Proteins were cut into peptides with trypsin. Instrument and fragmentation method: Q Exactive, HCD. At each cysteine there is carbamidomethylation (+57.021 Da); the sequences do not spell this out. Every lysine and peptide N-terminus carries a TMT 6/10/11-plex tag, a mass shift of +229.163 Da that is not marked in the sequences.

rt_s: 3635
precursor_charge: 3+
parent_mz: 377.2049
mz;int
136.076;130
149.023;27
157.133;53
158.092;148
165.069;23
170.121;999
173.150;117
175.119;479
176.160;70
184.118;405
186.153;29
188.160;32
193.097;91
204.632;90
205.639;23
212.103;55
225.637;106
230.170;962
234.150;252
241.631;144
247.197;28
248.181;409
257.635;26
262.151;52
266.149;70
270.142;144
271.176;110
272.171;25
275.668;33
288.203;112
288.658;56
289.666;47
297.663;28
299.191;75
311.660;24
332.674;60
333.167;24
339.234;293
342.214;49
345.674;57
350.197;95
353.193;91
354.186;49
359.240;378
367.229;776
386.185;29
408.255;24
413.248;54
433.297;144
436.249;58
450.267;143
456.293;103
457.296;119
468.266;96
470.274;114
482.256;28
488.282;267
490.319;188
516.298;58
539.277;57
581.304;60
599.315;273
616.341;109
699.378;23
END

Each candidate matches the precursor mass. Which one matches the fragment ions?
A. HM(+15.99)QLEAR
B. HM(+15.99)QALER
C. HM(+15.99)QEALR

C

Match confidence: confident
Explained peaks: y1-NH3 (158.092) | y1 (175.119) | b1^2+ (184.118) | intact tag (230.170) | b2^2+ (257.635) | y2-NH3 (271.176) | y2 (288.203) | a1 (339.234) | y3-NH3 (342.214) | y3 (359.240) | b1 (367.229) | b4^2+ (386.185) | b2-CH4SO (450.267) | y4-H2O (470.274) | y4 (488.282) | y5-NH3 (599.315) | y5 (616.341) | y6-CH4SO (699.378)